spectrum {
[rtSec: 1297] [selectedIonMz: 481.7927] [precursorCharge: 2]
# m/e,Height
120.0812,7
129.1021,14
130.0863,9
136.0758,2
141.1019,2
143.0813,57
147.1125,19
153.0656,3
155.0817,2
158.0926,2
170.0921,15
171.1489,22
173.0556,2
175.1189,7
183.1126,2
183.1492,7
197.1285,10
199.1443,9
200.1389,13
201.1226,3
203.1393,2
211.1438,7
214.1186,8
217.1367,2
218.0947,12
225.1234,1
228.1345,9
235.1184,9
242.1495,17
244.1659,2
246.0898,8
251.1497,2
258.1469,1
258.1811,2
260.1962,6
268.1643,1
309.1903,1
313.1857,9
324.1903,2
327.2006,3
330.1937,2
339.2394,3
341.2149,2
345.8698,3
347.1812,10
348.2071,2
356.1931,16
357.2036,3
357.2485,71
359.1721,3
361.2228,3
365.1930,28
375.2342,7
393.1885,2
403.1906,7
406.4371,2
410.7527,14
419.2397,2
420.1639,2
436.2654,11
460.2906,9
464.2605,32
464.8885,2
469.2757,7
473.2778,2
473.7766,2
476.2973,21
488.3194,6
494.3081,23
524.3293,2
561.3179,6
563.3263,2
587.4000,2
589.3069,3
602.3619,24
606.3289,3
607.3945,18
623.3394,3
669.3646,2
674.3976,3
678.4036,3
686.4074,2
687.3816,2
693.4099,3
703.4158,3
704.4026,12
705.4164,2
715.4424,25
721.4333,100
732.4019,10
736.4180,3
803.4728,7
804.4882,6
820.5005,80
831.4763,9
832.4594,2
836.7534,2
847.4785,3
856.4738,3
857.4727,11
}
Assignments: y1-H2O (129.10), y1-NH3 (130.09), b1 (143.08), y1 (147.11), int. PL-CO (183.15), int. NL-CO (200.14), int. PL (211.14), int. VN (214.12), int. NL (228.13), int. HP (235.12), b2 (242.15), int. LH (251.15), y2 (260.20), int. VNL (327.20), y3-H2O (339.24), b3 (356.19), y3 (357.25), y6^2 (361.22), int. NLH (365.19), y7^2 (410.75), int. VNLH (464.26), b4 (469.28), prec-NH3^2 (473.28), prec-NH3^2+i (473.78), y4-H2O (476.30), y4 (494.31), b5-NH3 (589.31), b5 (606.33), y5 (607.39), y6-NH3 (704.40), y6 (721.43), y7-NH3 (803.47), y7 (820.50)
Likeliest peptide: (carb)-VVNLHPLK [firm, 99%]
Modified residues: carbamylation on the N-terminus | Formula: C44H75N13O11 | Calculated mass: 961.5709 Da | Error: -0.1 ppm | Protein: General transcription factor 3C polypeptide 1 (GTF3C1, Q12789) | Species: Homo sapiens | Precursor neutral mass: 961.571 Da

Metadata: Sampled organism(s): Homo sapiens. Experimental condition: run type: fraction series; strain: HEK293; material: cells; fraction: 18. enzyme=trypsin. Fragmentation method: HCD.